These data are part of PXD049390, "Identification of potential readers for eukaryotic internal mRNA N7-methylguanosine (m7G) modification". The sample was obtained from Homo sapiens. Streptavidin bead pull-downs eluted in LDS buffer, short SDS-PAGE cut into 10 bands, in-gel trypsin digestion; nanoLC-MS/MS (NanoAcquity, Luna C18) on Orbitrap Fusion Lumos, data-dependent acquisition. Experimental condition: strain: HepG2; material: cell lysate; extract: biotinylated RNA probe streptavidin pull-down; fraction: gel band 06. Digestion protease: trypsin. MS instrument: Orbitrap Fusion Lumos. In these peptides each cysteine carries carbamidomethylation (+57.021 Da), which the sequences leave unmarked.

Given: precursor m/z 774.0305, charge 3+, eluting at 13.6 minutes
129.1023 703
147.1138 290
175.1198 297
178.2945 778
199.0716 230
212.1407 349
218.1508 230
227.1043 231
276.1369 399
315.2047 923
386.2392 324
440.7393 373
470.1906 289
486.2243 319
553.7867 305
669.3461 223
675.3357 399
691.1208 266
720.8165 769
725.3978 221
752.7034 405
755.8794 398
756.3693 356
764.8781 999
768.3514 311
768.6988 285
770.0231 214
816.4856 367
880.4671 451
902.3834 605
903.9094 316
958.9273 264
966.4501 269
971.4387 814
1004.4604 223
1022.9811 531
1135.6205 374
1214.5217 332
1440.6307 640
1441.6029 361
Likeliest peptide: KM(+15.99)KLPEHPEGGEPEDDEAPAK
How sure: 0.99
Elemental formula: C98H154N26O37S
Theoretical neutral mass: 2319.0689 Da
Cleavages seen: 10 of 20
Protein match: Cell growth-regulating nucleolar protein (LYAR, Q9NX58)
Residues: 286-306
Residues whose order the peaks leave open: K1-M2, P5-H7, P8-E9, G10-E12, P13-E17
Marked peaks: y1-H2O 129.1023 | y1 147.1138 | b2-CH4SO 212.1407 | y2 218.1508 | internal PE 227.1043 | b2 276.1369 | y3 315.2047 | y4 386.2392 | b7 2+ 440.7393 | internal PEGGE 470.1906 | y9 2+ 486.2243 | b9 2+ 553.7867 | b12 2+ 675.3357 | y14 2+ 720.8165 | b6-H2O 725.3978 | precursor-CH4SO 3+ 752.7034 | precursor-NH3 3+ 768.3514 | b7 880.4671 | y17 2+ 902.3834 | y18 2+ 958.9273 | y9 971.4387 | y19 2+ 1022.9811 | y12 1214.5217 | y14 1440.6307